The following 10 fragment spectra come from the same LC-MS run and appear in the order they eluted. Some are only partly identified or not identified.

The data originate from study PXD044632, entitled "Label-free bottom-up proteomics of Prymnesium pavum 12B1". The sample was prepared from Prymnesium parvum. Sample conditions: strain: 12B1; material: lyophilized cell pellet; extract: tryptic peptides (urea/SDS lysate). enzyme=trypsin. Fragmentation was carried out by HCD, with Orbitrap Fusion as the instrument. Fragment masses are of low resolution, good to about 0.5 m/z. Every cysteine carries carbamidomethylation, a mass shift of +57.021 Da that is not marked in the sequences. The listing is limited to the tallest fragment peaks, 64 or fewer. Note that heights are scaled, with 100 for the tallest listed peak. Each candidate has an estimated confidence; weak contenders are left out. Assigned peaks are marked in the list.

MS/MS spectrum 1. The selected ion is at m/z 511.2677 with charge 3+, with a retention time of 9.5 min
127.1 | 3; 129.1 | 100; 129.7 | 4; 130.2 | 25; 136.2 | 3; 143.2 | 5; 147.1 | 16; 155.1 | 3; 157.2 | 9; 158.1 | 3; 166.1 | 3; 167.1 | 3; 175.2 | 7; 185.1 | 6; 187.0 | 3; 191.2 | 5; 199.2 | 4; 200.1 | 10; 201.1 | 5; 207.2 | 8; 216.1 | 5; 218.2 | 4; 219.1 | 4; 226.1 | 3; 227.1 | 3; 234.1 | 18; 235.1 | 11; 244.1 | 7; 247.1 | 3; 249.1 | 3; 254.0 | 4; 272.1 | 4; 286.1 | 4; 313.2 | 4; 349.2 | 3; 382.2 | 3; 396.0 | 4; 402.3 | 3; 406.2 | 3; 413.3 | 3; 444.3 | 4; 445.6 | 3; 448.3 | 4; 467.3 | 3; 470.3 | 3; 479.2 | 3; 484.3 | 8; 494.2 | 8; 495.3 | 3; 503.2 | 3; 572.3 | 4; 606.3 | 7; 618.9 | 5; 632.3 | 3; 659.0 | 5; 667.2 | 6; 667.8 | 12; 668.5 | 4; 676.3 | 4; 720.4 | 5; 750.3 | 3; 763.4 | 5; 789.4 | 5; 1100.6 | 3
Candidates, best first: unassigned

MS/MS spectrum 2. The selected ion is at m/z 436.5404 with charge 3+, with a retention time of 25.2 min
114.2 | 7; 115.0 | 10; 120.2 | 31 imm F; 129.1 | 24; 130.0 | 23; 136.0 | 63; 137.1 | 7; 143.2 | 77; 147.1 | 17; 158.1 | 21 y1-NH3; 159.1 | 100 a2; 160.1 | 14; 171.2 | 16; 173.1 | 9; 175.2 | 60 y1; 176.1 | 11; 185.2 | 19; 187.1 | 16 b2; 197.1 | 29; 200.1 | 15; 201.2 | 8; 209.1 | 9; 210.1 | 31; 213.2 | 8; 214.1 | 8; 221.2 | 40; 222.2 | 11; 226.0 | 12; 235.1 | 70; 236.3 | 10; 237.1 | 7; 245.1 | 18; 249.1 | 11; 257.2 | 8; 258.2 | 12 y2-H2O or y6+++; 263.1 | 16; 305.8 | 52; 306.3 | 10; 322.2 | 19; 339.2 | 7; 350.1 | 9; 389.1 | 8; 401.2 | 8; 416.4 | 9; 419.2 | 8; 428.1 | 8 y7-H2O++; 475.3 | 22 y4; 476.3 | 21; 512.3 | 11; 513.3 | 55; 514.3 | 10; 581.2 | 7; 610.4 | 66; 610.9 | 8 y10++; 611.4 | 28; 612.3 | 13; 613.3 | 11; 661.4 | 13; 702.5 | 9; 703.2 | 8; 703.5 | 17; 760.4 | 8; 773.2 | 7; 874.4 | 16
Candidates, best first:
- SVTFTCHAQTR 35%
- none of these 65%

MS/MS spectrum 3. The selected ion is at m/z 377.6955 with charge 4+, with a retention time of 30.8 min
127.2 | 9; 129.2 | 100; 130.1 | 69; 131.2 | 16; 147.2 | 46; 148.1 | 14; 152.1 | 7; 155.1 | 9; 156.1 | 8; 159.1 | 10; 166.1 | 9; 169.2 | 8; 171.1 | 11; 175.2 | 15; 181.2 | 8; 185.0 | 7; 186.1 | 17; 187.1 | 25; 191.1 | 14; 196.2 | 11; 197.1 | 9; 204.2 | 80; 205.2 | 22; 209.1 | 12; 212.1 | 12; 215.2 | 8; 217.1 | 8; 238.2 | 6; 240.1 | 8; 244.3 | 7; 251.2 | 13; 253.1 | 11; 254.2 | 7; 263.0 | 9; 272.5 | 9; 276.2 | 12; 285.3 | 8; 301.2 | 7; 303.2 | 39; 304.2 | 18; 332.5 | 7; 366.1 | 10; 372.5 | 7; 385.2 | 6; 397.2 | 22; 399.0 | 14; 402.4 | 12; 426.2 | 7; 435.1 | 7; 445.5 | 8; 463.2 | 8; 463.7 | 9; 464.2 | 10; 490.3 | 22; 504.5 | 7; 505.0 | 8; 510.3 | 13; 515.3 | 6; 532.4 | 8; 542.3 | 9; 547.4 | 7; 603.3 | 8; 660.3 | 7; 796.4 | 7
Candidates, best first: not identified

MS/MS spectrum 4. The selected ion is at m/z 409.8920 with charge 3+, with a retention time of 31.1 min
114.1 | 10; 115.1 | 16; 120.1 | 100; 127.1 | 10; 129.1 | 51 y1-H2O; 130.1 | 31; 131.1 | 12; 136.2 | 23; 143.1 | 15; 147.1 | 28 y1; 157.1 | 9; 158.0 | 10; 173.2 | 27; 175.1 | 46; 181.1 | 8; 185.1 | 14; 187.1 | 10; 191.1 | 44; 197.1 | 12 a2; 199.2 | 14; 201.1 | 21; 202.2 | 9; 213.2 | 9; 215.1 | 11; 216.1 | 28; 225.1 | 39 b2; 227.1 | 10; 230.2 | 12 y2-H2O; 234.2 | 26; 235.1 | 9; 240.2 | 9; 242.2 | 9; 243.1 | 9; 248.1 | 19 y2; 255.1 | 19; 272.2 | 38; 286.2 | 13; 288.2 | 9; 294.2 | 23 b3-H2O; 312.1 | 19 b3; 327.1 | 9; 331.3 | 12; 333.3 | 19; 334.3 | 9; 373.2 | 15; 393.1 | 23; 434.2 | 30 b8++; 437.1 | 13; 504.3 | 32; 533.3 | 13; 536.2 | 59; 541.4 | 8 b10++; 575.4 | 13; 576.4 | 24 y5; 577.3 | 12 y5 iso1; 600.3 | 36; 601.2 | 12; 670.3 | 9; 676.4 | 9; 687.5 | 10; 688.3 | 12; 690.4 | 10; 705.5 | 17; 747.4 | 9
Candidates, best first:
- SHSVLQSQLTK 75%
- none of these 25%

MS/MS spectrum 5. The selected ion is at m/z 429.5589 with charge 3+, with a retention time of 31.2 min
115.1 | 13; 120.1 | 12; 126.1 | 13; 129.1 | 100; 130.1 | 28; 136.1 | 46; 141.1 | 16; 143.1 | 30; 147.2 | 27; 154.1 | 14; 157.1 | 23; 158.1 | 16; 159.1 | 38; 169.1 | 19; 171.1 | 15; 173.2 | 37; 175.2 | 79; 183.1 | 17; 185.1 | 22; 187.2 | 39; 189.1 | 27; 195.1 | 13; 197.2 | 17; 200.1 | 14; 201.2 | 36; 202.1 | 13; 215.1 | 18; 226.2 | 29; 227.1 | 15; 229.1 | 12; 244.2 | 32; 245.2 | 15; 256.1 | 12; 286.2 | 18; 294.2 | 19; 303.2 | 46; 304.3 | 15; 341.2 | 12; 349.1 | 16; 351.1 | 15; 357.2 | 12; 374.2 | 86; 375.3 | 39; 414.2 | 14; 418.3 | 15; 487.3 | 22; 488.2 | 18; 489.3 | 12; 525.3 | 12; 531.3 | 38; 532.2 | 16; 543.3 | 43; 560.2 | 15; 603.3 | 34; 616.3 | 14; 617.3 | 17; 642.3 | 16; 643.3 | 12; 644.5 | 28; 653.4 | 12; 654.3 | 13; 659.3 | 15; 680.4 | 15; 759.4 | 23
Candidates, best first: unassigned

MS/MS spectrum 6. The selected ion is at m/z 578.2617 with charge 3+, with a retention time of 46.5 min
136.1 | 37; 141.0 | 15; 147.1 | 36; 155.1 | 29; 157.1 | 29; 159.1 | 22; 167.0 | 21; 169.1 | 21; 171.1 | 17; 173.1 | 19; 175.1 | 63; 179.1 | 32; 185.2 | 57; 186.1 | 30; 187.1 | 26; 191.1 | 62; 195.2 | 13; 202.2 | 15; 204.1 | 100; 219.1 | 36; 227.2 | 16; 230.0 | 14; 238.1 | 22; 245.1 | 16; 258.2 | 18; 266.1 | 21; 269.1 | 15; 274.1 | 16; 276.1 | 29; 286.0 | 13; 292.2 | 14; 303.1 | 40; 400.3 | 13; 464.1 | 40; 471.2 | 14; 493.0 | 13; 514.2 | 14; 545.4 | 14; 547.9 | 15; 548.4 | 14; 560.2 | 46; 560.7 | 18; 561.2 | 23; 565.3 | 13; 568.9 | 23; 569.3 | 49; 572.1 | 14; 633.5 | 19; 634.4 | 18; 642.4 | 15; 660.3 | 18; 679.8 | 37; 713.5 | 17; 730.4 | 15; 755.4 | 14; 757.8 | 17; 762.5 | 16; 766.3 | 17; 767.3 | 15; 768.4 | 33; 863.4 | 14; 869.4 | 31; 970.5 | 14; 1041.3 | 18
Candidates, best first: none found

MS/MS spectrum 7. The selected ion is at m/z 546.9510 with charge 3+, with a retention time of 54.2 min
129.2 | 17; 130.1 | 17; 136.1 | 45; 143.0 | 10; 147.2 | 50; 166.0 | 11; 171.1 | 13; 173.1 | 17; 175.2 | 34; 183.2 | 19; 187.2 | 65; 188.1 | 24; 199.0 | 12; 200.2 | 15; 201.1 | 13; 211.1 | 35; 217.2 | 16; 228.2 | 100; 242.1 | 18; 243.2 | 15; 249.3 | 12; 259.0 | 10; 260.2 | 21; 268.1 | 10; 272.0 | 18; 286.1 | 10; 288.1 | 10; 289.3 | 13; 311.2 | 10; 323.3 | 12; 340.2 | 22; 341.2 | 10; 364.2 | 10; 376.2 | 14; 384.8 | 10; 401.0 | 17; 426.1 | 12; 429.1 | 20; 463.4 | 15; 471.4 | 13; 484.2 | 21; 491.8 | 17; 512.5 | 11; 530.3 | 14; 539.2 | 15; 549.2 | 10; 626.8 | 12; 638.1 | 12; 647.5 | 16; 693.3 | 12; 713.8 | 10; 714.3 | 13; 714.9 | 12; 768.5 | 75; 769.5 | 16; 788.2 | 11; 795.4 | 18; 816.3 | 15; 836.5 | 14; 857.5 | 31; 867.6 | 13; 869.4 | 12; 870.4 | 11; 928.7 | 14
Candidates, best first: not identified

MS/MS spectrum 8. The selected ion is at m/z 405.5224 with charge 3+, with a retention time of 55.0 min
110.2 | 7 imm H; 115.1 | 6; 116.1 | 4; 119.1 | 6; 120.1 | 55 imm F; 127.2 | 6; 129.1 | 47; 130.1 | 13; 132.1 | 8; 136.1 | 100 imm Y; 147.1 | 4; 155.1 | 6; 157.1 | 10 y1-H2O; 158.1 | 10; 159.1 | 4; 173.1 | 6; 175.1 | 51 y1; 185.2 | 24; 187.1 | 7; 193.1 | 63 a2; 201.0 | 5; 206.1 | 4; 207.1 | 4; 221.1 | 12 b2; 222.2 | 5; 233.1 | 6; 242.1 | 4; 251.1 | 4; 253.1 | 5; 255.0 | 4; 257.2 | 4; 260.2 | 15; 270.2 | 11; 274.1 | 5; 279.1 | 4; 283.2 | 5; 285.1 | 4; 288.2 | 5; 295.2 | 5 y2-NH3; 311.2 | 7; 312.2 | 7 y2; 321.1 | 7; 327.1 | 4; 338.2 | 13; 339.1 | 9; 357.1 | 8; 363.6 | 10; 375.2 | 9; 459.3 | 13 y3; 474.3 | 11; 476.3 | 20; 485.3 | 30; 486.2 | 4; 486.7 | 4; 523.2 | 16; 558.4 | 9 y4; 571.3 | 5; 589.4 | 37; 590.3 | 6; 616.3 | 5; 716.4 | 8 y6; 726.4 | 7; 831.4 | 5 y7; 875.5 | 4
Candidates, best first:
- GYYDGTVFHR 90%
Modified residues: none
Protein match: Peptidyl-prolyl cis-trans isomerase (AB1Y20_021576, A0AB34JJW0)
Residues the ladder does not order: G1-Y2, G5-T6

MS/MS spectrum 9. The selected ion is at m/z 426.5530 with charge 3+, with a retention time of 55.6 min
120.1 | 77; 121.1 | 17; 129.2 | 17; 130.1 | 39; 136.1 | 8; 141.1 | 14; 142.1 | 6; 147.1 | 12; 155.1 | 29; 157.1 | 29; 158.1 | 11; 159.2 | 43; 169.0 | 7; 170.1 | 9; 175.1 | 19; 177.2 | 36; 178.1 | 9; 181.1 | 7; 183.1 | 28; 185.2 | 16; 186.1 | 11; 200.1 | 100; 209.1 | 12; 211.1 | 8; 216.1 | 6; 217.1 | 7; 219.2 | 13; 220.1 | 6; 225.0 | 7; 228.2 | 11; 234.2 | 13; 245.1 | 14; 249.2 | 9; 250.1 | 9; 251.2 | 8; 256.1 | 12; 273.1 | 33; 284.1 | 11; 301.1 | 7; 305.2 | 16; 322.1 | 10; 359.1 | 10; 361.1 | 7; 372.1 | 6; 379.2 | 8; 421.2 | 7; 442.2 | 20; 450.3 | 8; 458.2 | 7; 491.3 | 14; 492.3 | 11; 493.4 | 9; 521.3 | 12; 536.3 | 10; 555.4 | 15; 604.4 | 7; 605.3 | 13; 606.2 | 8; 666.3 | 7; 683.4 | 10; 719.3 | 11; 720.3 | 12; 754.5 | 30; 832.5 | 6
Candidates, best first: no confident match

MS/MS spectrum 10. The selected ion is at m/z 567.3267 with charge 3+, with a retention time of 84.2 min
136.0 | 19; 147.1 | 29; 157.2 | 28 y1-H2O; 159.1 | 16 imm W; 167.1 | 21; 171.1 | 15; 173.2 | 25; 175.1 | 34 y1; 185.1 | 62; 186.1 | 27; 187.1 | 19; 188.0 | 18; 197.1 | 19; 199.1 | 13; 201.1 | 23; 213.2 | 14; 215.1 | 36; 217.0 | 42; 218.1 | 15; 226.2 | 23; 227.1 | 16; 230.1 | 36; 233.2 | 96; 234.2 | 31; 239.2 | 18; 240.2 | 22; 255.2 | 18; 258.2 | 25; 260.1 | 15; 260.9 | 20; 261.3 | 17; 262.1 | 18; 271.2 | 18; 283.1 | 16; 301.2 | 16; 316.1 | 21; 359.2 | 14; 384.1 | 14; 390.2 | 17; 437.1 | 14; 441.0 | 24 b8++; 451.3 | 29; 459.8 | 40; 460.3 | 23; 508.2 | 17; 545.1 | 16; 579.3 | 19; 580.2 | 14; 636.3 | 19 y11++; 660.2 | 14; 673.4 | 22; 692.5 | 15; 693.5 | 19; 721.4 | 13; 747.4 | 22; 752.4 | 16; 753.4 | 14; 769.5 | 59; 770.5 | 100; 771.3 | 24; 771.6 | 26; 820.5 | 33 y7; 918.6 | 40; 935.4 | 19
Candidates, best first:
- LLSDLPKLSLSTAWR 40%
- none of these 60%